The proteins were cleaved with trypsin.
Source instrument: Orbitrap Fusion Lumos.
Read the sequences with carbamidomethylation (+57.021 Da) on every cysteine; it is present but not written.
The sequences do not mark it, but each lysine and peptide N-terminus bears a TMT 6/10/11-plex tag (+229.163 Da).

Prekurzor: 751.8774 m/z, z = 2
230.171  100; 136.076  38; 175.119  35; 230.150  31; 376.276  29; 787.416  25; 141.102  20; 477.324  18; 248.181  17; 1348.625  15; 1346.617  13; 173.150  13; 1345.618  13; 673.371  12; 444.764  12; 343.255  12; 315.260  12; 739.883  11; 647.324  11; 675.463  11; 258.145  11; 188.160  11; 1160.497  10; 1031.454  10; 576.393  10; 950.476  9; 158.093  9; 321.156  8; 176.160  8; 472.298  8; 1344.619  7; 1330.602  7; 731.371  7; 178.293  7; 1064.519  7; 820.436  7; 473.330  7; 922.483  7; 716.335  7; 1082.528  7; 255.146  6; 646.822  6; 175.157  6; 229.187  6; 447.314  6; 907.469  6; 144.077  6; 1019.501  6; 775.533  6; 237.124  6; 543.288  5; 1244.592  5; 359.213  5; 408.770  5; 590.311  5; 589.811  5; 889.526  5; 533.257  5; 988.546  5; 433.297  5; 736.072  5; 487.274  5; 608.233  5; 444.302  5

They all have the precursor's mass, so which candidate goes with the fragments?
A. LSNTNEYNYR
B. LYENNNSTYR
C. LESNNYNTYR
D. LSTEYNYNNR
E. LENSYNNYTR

(C)
Count the b and y ions that match: 3 for A, 4 for B, 10 for C, 3 for D and 8 for E.

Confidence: confident
Annotated peaks:
ion	m/z
immonium Y	136.08
y1-NH3	158.09
y1	175.12
intact tag	230.17
a1	315.26
y2-NH3	321.16
b1	343.26
a2	444.30
b2	472.30
b4	673.37
y5	716.34
b5	787.42
a6	922.48
b6	950.48
y8	1031.45
b7	1064.52
y9	1160.50